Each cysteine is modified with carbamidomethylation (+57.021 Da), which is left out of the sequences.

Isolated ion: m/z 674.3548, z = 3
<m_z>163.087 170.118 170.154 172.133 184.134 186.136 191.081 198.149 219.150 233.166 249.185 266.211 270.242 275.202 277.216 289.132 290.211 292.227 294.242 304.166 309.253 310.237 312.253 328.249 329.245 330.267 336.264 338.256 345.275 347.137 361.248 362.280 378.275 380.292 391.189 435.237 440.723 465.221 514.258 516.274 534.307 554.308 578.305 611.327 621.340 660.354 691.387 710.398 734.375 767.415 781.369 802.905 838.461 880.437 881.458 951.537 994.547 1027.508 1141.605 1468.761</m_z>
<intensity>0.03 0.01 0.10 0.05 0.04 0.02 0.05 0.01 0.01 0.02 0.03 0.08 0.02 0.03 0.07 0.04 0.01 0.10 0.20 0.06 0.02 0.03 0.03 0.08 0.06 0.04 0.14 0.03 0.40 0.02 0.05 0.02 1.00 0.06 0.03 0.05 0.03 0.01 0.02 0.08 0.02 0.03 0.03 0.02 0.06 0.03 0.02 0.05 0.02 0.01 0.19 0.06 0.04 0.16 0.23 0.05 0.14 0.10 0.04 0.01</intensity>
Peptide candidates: {"(carb)-FLLHGVGNIFVCSVCKK": "99%"}
Mods: carbamylation on the N-terminus | Chemical formula: C91H145N25O23S2 | Precursor error: +1.9 ppm | Share of listed intensity explained: 31% | Protein match: PR domain zinc finger protein 2 (PRDM2, Q13029) | Organism: Homo sapiens | Precursor neutral mass: 2020.043 Da | Order not fixed by the main ion series: C15-K17
What each peak is: 163.087 = a1 | 191.081 = b1 | 304.166 = b2 | 347.137 = internal VCS | 391.189 = y6(2+) | 435.237 = y3 | 440.723 = y7(2+) | 514.258 = y8(2+) | 534.307 = y4 | 554.308 = b4 | 611.327 = b5 | 621.340 = y5 | 710.398 = b6 | 734.375 = y13(2+) | 767.415 = b7 | 781.369 = y6 | 802.905 = y14(2+) | 880.437 = y7 | 881.458 = b8 | 994.547 = b9 | 1027.508 = y8 | 1141.605 = b10

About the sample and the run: Source organism: Homo sapiens. Conditions of this sample: strain: U2OS; treatment: hydroxyurea; time: 24 h; extract: His10-SUMO-2 conjugate purification (denaturing). Enzymatic digestion was performed using trypsin. Fragmentation used: HCD.